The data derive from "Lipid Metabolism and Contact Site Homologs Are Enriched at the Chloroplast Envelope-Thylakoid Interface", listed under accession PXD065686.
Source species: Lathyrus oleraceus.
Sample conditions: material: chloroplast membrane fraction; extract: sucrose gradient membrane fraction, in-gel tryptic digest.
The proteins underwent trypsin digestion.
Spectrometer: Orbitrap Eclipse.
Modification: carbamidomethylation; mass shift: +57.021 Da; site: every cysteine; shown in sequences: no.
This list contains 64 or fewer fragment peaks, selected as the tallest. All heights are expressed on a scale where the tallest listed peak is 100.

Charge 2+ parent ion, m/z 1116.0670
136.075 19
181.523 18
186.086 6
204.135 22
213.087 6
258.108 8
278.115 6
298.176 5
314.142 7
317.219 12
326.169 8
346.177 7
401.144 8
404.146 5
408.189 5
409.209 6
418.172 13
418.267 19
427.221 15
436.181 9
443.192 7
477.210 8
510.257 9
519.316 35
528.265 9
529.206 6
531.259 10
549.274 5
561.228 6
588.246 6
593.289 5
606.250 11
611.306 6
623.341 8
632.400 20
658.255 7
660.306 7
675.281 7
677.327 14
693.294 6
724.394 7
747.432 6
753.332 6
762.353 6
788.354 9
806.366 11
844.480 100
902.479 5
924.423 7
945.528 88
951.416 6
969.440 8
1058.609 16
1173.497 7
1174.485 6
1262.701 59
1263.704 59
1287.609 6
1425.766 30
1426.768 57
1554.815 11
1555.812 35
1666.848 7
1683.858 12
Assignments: 844.480 is y8, 945.528 is y9, 1263.704 is y12 iso1, 1262.701 is y12, 519.316 is y5, 1425.766 is y13, 204.135 is y2, 632.400 is y6, 418.267 is y4, 136.075 is imm(Y), 1058.609 is y10, 427.221 is int(ITPD), 677.327 is b7, 317.219 is y3, 806.366 is b8, 1554.815 is y14, 531.259 is b6-H2O, 788.354 is b8-H2O, 528.265 is int(PDITT), 326.169 is int(PDI), 623.341 is y12-NH3^2, 969.440 is b9, 258.108 is int(QE), 346.177 is b3-H2O, 660.306 is b7-NH3, 186.086 is int(GGA), 213.087 is int(PD), 278.115 is int(YGG), 951.416 is b9-H2O, 747.432 is y7
Sequence: LSYGGAQEYFGITPDITTLGK - 0.99
Theoretical neutral mass: 2230.1158 Da; Share of listed intensity explained: 66%; Bond coverage: 12 of 20; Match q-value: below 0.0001; Protein: glutamate-1-semialdehyde 2,1-aminomutase (KIW84_050033, A0A9D4WIQ7); Protein's organism: Pisum sativum